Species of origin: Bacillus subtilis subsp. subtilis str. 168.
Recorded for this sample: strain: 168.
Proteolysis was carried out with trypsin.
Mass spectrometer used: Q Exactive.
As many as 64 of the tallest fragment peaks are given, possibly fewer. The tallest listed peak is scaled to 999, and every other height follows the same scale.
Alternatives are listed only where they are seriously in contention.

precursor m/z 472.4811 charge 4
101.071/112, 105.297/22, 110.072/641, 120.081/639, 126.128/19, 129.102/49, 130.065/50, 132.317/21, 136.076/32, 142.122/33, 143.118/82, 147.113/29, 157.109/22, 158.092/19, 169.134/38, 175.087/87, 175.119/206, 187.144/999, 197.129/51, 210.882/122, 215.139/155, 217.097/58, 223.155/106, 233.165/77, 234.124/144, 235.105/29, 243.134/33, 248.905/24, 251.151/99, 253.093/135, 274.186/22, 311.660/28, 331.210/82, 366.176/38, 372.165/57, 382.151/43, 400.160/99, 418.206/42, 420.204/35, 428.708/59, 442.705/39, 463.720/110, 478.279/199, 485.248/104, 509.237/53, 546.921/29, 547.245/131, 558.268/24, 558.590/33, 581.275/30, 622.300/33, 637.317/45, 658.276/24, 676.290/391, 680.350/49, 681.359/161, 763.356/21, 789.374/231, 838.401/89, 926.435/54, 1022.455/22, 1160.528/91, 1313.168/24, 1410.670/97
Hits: {"TLFDHISFHIEENER": "secure"}
PTMs: none
Molecular formula: C84H123N23O27
Calculated monoisotopic mass: 1885.8959 Da
Precursor error: -0.3 ppm
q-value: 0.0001
Protein's organism: Bacillus subtilis
Measured neutral mass: 1885.895 Da
Stretches of unproven order: T1-L2, S7-F8, N13-E14
Ion assignments: H immonium at 110.07, F immonium at 120.08, y1-H2O at 157.11, y1-NH3 at 158.09, y1 at 175.12, a2 at 187.14, b2-H2O at 197.13, b2 at 215.14, internal-HI-CO at 223.16, internal-IE at 243.13, internal-HI at 251.15, internal-DH at 253.09, internal-DHI at 366.18, internal-SFH at 372.17, internal-FDH at 400.16, y3 at 418.21, y7^2+ at 463.72, internal-HISF at 485.25, y12^3+ at 509.24, y4 at 547.25, y13^3+ at 558.27, y10^2+ at 637.32, y5-H2O at 658.28, y5 at 676.29, y12^2+ at 763.36, y6 at 789.37, y7 at 926.44, y9 at 1160.53, y11 at 1410.67